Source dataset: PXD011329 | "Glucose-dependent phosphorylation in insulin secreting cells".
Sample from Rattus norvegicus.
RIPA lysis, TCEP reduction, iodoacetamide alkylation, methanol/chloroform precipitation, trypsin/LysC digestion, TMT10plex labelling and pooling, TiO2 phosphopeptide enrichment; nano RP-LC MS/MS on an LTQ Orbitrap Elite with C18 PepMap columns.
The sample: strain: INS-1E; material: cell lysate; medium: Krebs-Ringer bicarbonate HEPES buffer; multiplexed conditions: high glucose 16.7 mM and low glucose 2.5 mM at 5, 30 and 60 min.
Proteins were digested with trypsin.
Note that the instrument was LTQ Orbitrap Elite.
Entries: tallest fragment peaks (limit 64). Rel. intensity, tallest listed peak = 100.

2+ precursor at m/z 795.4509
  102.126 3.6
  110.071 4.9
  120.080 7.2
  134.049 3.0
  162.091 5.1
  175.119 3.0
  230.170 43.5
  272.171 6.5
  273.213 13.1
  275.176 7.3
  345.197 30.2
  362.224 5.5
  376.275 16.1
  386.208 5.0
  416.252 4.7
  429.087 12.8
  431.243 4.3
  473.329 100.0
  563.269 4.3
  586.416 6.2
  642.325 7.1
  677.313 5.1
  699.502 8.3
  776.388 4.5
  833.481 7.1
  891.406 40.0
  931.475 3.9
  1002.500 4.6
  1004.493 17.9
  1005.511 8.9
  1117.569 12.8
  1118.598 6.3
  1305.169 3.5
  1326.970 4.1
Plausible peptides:
  (tmt)-DW(diox)NVDLIPK(tmt): 0.90
Formula: C67[13C]8H118N14[15N]2O21; Calculated monoisotopic mass: 1588.8867 Da; Precursor mass error: +0.4 ppm; Cleavages seen: 8 of 8; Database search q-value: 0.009; Measured neutral mass: 1588.887 Da; Order not shown by the fragments: none
Annotation: 376.275 -> y1 +K(tmt) | 473.329 -> y2 +P | 586.416 -> y3 +I | 699.502 -> y4 +L | 345.197 -> b1 +(tmt)-D | 563.269 -> b2 +W(diox) | 677.313 -> b3 +N | 776.388 -> b4 +V | 891.406 -> b5 +D | 1004.493 -> b6 +L | 1117.569 -> b7 +I | 230.170 -> tag ion